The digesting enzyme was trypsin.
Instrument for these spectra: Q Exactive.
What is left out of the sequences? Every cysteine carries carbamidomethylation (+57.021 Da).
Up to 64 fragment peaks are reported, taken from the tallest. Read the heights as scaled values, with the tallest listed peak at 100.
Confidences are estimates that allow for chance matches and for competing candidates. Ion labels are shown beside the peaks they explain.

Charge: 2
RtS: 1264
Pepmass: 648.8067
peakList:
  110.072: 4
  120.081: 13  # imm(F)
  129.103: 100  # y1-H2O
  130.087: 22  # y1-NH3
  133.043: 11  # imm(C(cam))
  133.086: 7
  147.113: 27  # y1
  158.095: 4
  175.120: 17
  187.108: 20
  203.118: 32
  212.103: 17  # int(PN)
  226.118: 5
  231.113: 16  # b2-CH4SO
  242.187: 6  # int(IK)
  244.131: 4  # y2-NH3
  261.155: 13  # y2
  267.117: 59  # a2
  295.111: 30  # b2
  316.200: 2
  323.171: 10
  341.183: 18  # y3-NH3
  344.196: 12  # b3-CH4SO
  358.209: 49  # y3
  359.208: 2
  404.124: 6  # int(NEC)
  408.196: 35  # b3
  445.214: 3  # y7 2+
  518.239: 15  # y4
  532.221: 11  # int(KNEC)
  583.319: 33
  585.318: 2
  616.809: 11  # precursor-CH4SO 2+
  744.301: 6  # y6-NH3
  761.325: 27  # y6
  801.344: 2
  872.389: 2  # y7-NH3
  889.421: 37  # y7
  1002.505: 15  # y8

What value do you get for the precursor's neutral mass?
Neutral mass = 2 × (m/z − 1.00728) = 1295.599 Da.

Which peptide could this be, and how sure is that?
M[Oxidation]FIKNECPNK 99%

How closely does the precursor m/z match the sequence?
From the calculated m/z, 648.8074, an error of -1.1 ppm follows.

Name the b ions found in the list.
b2 and b3.

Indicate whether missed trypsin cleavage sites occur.
The count is 1, after K4.